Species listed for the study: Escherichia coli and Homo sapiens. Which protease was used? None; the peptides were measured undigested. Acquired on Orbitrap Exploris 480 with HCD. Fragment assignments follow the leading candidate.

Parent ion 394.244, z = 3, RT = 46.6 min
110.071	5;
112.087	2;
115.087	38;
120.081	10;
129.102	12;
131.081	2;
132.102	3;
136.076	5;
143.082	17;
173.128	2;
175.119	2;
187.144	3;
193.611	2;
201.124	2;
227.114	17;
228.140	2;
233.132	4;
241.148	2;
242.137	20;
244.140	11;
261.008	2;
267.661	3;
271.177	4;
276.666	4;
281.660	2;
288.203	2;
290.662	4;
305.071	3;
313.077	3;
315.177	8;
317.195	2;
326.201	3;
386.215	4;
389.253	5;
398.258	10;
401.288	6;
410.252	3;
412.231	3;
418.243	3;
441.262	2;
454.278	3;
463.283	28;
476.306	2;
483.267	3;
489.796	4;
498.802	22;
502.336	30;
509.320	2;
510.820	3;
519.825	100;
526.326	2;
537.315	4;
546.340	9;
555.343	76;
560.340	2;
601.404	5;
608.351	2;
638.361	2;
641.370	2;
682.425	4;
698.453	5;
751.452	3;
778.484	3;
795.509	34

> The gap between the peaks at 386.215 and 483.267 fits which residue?
Peak-to-peak difference 97.052; matches proline (P), residue mass 97.053.

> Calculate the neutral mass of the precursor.
Applying (m/z − 1.00728) × 3 yields 1179.710 Da.

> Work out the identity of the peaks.
mz,ion
519.825,y9 2+
555.343,y10 2+
115.087,a2
795.509,y7
502.336,y4
242.137,b5 2+
143.082,b2
244.140,int(SR)
398.258,y7 2+
546.340,y10-H2O 2+
315.177,int(ASR)
401.288,y3
601.404,y5
389.253,y7-H2O 2+
698.453,y6
290.662,b6 2+
271.177,y2-NH3
386.215,b4
233.132,b5-H2O 2+
132.102,y1
483.267,b5
778.484,y7-NH3
510.820,y9-H2O 2+
412.231,int(ASRP)
281.660,b6-H2O 2+
112.087,imm(R-NH3)
201.124,int(VT)
476.306,y8 2+
288.203,y2
173.128,int(VT-CO)
193.611,b4 2+

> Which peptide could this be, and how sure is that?
1) AASRPPVTLRL (confidence 99%)

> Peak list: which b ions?
b2, b4, b5 and b6.